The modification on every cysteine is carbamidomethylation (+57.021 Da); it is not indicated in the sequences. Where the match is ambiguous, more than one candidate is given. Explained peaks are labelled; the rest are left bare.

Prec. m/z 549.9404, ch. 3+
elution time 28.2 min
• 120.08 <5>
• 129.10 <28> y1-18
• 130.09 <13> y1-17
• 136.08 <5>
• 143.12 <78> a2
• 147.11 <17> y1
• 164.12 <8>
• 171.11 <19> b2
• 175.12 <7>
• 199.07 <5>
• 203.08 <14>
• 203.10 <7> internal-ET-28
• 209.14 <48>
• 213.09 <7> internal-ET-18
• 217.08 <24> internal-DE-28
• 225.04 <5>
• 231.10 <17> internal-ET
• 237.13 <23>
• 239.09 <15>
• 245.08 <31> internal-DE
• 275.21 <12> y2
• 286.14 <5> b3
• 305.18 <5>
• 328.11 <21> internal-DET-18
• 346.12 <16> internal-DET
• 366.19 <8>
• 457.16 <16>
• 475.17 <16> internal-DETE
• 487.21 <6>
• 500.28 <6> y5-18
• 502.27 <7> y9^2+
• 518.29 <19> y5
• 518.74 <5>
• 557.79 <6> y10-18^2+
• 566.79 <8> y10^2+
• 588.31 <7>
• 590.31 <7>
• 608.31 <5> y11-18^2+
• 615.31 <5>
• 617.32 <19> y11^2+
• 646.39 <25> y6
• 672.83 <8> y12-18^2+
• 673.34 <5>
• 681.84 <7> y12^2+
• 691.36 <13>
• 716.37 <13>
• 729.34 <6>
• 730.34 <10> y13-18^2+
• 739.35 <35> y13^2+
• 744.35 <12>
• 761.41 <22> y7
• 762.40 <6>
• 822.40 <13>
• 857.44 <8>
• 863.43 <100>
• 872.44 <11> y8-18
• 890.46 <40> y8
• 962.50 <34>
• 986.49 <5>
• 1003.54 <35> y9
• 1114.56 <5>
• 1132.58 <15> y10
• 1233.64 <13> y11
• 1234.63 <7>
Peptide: AVDETEIEDKGGEKK
ID confidence: almost certain
Next best: none close
Calculated monoisotopic mass: 1646.7999 Da | Mass error: -0.3 ppm | Matched intensity: 59% | Backbone bonds with an ion: 11 of 14 | Protein match: Uncharacterized protein (MEDL_12583, A0A8S3QXK3) | Neutral mass: 1646.799 Da | Order not shown by the fragments: A1-V2, G11-E13
Likely also present: HVFQAEVNR (2+), giving 175.12 = y1; 237.13 = b2; 588.31 = y5; 716.37 = y6; 863.43 = y7; 962.50 = y8

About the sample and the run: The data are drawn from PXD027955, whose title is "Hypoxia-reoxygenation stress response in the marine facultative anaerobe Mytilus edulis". Source organism: Mytilus edulis. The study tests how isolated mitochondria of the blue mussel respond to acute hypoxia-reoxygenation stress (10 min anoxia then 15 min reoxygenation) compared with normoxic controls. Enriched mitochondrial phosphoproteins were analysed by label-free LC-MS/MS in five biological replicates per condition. Sample conditions: material: digestive gland mitochondria; extract: phosphoprotein enrichment; treatment: normoxic control. Proteins were cut into peptides with trypsin. The instrument in this experiment was Q Exactive.